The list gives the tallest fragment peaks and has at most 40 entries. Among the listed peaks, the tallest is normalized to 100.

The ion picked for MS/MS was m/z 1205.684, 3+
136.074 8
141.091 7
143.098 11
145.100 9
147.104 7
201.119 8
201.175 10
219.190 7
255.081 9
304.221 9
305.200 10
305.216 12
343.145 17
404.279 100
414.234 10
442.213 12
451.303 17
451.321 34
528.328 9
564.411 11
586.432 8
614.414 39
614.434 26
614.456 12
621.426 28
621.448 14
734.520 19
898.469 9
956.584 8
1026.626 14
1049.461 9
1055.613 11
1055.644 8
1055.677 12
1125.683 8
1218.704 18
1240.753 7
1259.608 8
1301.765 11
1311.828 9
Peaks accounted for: 451.321 (y1 +K(itraq8)), 564.411 (y2 +I), 621.426 (y3 +G), 734.520 (y4 +I), 1026.626 (y6 +YE), 1125.683 (y7 +V), 404.279 (b1 +(itraq8)-V), 614.414 (b3 +PI), 1055.613 (b7), 1218.704 (b8 +Y), 586.432 (a3), 343.145 (internal PMN), 442.213 (internal PMNV), 136.074 (immonium Y), 305.216 (intact tag)
Candidate sequences:
#1 (itraq8)-VPIPMNVYTIDDALSADIAADVYEIGIK(itraq8): very likely, 90%
Molecular formula: C150[13C]14H264N36[15N]2O50S
Bonds covered: 10 of 27
Precursor neutral mass: 3614.030 Da
Order not fixed by the main ion series: P2-I3, P4-V7, T9-D21, Y23-E24

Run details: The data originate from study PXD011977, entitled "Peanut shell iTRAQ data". Source species: Arachis hypogaea. Sample details: run type: fraction series; material: shell; extract: high-pH reversed-phase peptide fraction; itraq channels: mixed treatment conditions. Protease for the digest: trypsin. Recorded on TripleTOF 5600.